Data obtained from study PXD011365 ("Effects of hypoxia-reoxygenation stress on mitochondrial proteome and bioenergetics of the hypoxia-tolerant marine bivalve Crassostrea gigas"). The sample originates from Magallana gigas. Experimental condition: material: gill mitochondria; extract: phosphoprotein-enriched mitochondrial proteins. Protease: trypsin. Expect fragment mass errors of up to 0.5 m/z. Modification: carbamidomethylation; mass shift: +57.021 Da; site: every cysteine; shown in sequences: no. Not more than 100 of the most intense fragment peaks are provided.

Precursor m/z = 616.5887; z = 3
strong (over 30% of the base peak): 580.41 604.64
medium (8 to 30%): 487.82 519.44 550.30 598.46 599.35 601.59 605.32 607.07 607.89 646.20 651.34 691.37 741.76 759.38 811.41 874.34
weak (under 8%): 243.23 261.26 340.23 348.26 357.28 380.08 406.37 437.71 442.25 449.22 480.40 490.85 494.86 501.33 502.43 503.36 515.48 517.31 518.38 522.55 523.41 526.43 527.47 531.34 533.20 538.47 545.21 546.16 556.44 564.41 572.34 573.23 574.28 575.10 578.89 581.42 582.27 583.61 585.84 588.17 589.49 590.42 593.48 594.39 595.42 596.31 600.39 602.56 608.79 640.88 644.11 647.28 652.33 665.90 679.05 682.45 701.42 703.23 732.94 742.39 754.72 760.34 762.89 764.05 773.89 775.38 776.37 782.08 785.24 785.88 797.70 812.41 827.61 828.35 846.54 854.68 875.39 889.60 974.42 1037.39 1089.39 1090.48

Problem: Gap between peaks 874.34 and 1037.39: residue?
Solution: They sit 163.05 apart, and that matches tyrosine (Y) (residue mass 163.06).

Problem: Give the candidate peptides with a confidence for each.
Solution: NCDQQIDYCTTTSNK
Match confidence: confident

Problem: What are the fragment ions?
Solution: 261.26 y_2, 348.26 y_3, 449.22 y_4, 550.30 y_5, 651.34 y_6, 811.41 y_7, 974.42 y_8, 487.82 y_8 2+, 1089.39 y_9, 601.59 y_10 2+, 646.20 b_5, 759.38 b_6, 874.34 b_7, 1037.39 b_8, 519.44 b_8 2+, 599.35 b_9 2+, 691.37 b_11-H2O 2+, 741.76 b_12-H2O 2+, 647.28 b_5 M+1, 652.33 y_6 M+1, 760.34 b_6 M+1, 812.41 y_7 M+1, 875.39 b_7 M+1, 1090.48 y_9 M+1

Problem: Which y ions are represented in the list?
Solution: y2, y3, y4, y5, y6, y7, y8, y9 and y10.